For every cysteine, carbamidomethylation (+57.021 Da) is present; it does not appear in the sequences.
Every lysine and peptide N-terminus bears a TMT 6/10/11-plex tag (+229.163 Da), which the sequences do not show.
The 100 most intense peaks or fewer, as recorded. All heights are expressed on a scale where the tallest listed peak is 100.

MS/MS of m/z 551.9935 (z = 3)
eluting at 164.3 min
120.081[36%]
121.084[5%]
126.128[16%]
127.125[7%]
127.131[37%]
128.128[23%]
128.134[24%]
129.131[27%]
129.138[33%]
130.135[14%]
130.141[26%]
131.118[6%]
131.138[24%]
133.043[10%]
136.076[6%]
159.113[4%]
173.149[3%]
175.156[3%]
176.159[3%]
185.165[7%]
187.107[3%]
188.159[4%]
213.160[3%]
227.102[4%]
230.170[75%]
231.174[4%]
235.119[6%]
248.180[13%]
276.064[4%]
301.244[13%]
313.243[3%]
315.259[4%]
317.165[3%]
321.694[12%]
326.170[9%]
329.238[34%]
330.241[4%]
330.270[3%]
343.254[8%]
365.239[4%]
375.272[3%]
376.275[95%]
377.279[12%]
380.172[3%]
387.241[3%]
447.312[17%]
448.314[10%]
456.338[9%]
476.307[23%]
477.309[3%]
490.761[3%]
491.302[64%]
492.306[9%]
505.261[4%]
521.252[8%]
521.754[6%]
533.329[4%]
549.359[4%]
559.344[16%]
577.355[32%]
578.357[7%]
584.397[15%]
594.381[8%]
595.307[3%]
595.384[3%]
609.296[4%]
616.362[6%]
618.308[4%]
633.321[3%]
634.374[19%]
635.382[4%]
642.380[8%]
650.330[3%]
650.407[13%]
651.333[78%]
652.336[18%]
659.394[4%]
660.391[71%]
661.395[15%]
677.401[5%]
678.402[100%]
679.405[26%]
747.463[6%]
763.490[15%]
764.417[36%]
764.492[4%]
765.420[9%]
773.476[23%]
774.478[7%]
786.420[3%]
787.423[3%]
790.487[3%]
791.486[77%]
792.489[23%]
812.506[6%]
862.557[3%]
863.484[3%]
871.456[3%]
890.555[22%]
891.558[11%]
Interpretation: VFTTLVLCDK
Confidence: 0.99
Also possible: none
Modifications: only the fixed ones; Molecular formula: C70[13C]8H130N14[15N]2O20S; Mass error: +0.6 ppm; Share of listed intensity explained: 82%; Bonds covered: 9 of 9; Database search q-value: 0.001; From protein: Superkiller complex protein 2 (SKIC2, Q15477); Measured neutral mass: 1652.959 Da
Matched peaks:
m/z 120.081: Imm-F
m/z 121.084: Imm-F isotope
m/z 126.128: reporter ion
m/z 127.125: reporter ion
m/z 127.131: reporter ion
m/z 128.128: reporter ion
m/z 128.134: reporter ion
m/z 129.131: reporter ion
m/z 129.138: reporter ion
m/z 130.135: reporter ion
m/z 130.141: reporter ion
m/z 131.138: reporter ion
m/z 133.043: Imm-C(cam)
m/z 185.165: internal-LV-CO
m/z 213.160: internal-LV
m/z 230.170: intact tag
m/z 231.174: intact tag isotope
m/z 276.064: internal-CD
m/z 301.244: a1
m/z 317.165: y3-H2O++
m/z 326.170: y3++
m/z 329.238: b1
m/z 330.241: b1 isotope
m/z 376.275: y1
m/z 377.279: y1 isotope
m/z 476.307: b2
m/z 477.309: b2 isotope
m/z 491.302: y2
m/z 492.306: y2 isotope
m/z 549.359: a3
m/z 559.344: b3-H2O
m/z 577.355: b3
m/z 578.357: b3 isotope
m/z 633.321: y3-H2O
m/z 650.407: a4
m/z 651.333: y3
m/z 652.336: y3 isotope
m/z 660.391: b4-H2O
m/z 661.395: b4-H2O isotope
m/z 678.402: b4
m/z 679.405: b4 isotope
m/z 763.490: a5
m/z 764.417: y4
m/z 764.492: a5 isotope
m/z 765.420: y4 isotope
m/z 773.476: b5-H2O
m/z 774.478: b5-H2O isotope
m/z 791.486: b5
m/z 792.489: b5 isotope
m/z 862.557: a6
m/z 863.484: y5
m/z 890.555: b6
m/z 891.558: b6 isotope

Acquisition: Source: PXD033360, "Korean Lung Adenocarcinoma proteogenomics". The sample was obtained from Homo sapiens. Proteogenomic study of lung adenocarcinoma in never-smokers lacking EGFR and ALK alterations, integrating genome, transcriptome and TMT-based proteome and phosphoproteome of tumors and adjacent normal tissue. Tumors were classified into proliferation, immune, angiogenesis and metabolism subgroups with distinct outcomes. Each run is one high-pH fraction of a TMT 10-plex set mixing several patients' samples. Conditions of this sample: material: lung tissue; clinical group: never-smoker lung adenocarcinoma without EGFR or ALK alteration; extract: tryptic peptides, high-pH reversed-phase fraction, global proteome; fraction: 2. The proteins had been digested by trypsin. Acquisition details: instrument Q Exactive, fragmentation HCD.